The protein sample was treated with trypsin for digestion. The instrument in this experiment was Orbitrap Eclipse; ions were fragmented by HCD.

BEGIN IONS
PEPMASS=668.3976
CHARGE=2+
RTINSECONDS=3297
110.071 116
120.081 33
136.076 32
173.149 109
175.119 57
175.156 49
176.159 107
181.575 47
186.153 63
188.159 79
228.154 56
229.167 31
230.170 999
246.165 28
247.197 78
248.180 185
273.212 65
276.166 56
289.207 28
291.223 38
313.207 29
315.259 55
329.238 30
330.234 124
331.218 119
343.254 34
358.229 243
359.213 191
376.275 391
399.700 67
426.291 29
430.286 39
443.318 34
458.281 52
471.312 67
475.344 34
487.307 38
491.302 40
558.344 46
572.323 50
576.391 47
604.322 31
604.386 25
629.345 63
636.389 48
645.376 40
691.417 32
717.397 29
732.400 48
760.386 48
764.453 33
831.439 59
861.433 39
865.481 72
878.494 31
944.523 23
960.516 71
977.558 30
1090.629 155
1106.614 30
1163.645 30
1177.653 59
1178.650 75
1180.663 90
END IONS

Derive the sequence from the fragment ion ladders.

The precursor has m/z 668.3976 and charge 2+, which gives a neutral mass of 1334.781 Da.

Start at 19.018 (water plus a proton) and follow the y series from the C-terminus:
y1 376.275: +357.257 = K(+229.16)
y2 491.302: +115.027 = D
y3 604.386: +113.084 = L/I
y4 691.417: +87.031 = S
y6 865.481: +174.064 = a gap consistent with S + S
Last y -> MH+ (whole peptide): 470.31 = a gap (could be L/I + Q, after taking off the terminal +229.16, in either order)

Series: b; read from: N-terminus; start: a proton (1.007):
b1 358.229: +357.222 = Q with the terminal +229.16
b2 471.312: +113.083 = L/I
b3 558.344: +87.032 = S
b4 645.376: +87.032 = S
b(n) 960.516: +315.140 = a gap (could be E + W, in either order)
How far from the last b ion to MH+ minus water? 357.26 = K(+229.16)

It matches [TMT6plex]-QISSSLDK[TMT6plex], which is 1334.781 Da by calculation. Note that the steps do not separate L from I.

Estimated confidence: almost certain
Fragment ions: 376.275 (y1), 491.302 (y2), 604.386 (y3), 691.417 (y4), 865.481 (y6), 358.229 (b1), 471.312 (b2), 558.344 (b3), 645.376 (b4), 960.516 (b7), 330.234 (a1), 443.318 (a2), 230.170 (cleaved tag)